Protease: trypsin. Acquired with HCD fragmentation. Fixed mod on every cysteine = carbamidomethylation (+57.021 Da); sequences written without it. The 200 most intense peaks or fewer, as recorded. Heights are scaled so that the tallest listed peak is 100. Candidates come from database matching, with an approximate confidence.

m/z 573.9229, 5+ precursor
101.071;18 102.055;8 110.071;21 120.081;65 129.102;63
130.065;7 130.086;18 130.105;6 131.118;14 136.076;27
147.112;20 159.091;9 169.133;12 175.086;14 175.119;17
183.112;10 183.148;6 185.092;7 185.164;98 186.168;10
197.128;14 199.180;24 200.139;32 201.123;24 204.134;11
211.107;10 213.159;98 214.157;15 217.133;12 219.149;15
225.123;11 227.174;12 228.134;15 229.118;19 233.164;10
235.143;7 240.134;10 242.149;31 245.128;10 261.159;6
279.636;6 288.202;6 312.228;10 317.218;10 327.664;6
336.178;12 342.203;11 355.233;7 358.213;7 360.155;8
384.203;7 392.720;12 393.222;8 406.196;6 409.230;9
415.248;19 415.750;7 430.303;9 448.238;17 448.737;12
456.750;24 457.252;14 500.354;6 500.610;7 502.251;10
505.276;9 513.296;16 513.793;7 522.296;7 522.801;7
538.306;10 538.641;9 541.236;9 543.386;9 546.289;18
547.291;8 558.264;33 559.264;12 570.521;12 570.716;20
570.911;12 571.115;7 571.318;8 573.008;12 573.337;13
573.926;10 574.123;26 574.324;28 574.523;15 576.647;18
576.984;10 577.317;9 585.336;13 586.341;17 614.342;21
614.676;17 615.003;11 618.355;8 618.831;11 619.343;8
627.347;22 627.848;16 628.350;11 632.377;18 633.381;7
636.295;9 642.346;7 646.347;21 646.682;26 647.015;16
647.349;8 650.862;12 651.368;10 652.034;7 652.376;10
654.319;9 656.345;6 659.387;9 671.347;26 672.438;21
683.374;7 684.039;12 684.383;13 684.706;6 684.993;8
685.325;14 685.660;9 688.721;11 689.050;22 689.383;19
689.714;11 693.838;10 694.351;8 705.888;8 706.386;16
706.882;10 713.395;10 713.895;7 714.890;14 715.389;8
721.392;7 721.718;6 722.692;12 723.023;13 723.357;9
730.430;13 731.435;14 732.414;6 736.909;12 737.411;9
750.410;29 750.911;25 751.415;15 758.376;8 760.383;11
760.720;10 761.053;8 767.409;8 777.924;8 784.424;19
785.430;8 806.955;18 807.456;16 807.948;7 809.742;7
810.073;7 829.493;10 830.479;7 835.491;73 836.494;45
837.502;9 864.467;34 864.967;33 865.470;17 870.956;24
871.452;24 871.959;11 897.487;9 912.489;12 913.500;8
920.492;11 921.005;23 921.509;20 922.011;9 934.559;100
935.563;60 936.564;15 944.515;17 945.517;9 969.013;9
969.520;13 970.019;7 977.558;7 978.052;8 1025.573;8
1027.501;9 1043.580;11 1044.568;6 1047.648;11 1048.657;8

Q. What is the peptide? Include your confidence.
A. KYEHLLQLLDLAQEKVDVANRLEK (very strong, 99%)

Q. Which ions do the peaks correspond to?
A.
| m/z | ion |
|---|---|
| 101.071 | immonium Q |
| 102.055 | immonium E |
| 110.071 | immonium H |
| 129.102 | y(1)-H2O |
| 130.086 | y(1)-NH3 |
| 130.105 | y(1)-H2O iso1 |
| 136.076 | immonium Y |
| 147.112 | y(1) |
| 211.107 | b(3)²⁺ |
| 279.636 | b(4)²⁺ |
| 327.664 | b(5)-NH3²⁺ |
| 336.178 | b(5)²⁺ |
| 342.203 | internal-LLD |
| 355.233 | internal-LLQ |
| 384.203 | b(6)-NH3²⁺ |
| 392.720 | b(6)²⁺ |
| 393.222 | b(6)²⁺ iso1 |
| 415.248 | y(7)²⁺ |
| 415.750 | y(7)²⁺ iso1 |
| 448.238 | b(7)-NH3²⁺ |
| 448.737 | b(7)-NH3²⁺ iso1 |
| 456.750 | b(7)²⁺ |
| 457.252 | b(7)²⁺ iso1 |
| 500.610 | y(13)³⁺ |
| 513.296 | b(8)²⁺ |
| 522.296 | y(9)²⁺ |
| 522.801 | y(9)²⁺ iso1 |
| 538.306 | y(14)³⁺ |
| 538.641 | y(14)³⁺ iso1 |
| 541.236 | b(4)-NH3 |
| 558.264 | b(4) |
| 559.264 | b(4) iso1 |
| 570.521 | parent-NH3⁵⁺ |
| 570.716 | parent-NH3⁵⁺ iso1 |
| 570.911 | parent-NH3⁵⁺ iso2 |
| 571.115 | parent-NH3⁵⁺ iso3 |
| 573.926 | parent⁵⁺ |
| 574.123 | parent⁵⁺ iso1 |
| 574.324 | parent⁵⁺ iso2 |
| 574.523 | parent⁵⁺ iso3 |
| 576.647 | y(15)³⁺ |
| 576.984 | y(15)³⁺ iso1 |
| 577.317 | y(15)³⁺ iso2 |
| 586.341 | y(10)²⁺ |
| 614.342 | y(16)³⁺ |
| 614.676 | y(16)³⁺ iso1 |
| 618.831 | b(10)-NH3²⁺ |
| 627.347 | b(10)²⁺ |
| 627.848 | b(10)²⁺ iso1 |
| 628.350 | b(10)²⁺ iso2 |
| 650.862 | y(11)²⁺ |
| 651.368 | y(11)²⁺ iso1 |
| 652.034 | y(17)³⁺ |
| 654.319 | b(5)-NH3 |
| 659.387 | y(5) |
| 671.347 | b(5) |
| 705.888 | y(12)-H2O²⁺ |
| 706.386 | y(12)-NH3²⁺ |
| 706.882 | y(12)-NH3²⁺ iso1 |
| 713.395 | y(6)-NH3 |
| 714.890 | y(12)²⁺ |
| 715.389 | y(12)²⁺ iso1 |
| 732.414 | y(19)³⁺ |
| 750.410 | y(13)²⁺ |
| 750.911 | y(13)²⁺ iso1 |
| 751.415 | y(13)²⁺ iso2 |
| 767.409 | b(6)-NH3 |
| 784.424 | b(6) |
| 785.430 | b(6) iso1 |
| 806.955 | y(14)²⁺ |
| 807.456 | y(14)²⁺ iso1 |
| 829.493 | y(7) |
| 864.467 | y(15)²⁺ |
| 864.967 | y(15)²⁺ iso1 |
| 865.470 | y(15)²⁺ iso2 |
| 912.489 | b(7) |
| 913.500 | b(7) iso1 |
| 921.005 | y(16)²⁺ |
| 921.509 | y(16)²⁺ iso1 |
| 922.011 | y(16)²⁺ iso2 |
| 944.515 | y(8) |
| 945.517 | y(8) iso1 |
| 977.558 | y(17)²⁺ |
| 978.052 | y(17)²⁺ iso1 |
| 1025.573 | b(8) |
| 1043.580 | y(9) |